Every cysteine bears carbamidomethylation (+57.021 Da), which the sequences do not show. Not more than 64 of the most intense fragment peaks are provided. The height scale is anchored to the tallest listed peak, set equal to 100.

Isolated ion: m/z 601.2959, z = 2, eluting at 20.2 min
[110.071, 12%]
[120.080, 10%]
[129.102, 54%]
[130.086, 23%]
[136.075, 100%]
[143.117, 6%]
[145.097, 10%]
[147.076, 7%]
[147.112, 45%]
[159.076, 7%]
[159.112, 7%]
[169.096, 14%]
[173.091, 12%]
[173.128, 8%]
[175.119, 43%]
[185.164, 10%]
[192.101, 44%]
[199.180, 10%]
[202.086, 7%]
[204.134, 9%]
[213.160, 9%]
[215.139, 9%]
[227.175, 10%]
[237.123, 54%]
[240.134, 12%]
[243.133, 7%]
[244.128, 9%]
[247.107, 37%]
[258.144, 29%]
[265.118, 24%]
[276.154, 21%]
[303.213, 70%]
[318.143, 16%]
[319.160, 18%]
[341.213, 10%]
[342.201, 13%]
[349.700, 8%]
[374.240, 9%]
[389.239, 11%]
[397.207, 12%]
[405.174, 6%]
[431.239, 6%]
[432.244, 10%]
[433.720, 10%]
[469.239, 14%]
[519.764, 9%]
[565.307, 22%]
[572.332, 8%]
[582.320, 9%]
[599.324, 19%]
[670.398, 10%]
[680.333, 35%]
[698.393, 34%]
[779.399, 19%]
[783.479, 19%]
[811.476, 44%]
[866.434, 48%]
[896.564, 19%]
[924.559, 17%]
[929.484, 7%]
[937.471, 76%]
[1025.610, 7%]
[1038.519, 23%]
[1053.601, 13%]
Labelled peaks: [(175.12, "y1"), (303.21, "y2"), (565.31, "y4"), (680.33, "y5"), (779.40, "y6"), (866.43, "y7"), (433.72, "y7++"), (937.47, "y8"), (469.24, "y8++"), (1038.52, "y9"), (519.76, "y9++"), (265.12, "b2"), (247.11, "b2-H2O"), (318.14, "b3-H2O"), (405.17, "b4-H2O"), (237.12, "a2"), (145.10, "int. TA-CO"), (159.08, "int. AS"), (173.09, "int. TA"), (240.13, "int. ASV-H2O"), (244.13, "int. DK"), (258.14, "int. ASV"), (120.08, "immonium F"), (136.08, "immonium Y")]
Rank 1: YTASVDFDKR
Match probability: 99%
Runners-up: none
Molecular formula: C53H80N14O18
Mass error: -0.2 ppm
Share of listed intensity explained: 53%
Backbone bonds with an ion: 8 of 9
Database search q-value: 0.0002
Measured neutral mass: 1200.577 Da
Residues the ladder does not order: F7-D8

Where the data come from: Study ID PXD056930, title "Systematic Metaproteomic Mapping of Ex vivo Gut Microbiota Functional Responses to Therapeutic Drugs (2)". Proteins were subjected to digestion with trypsin. Precursors were fragmented using HCD; instrument: Orbitrap Exploris 480.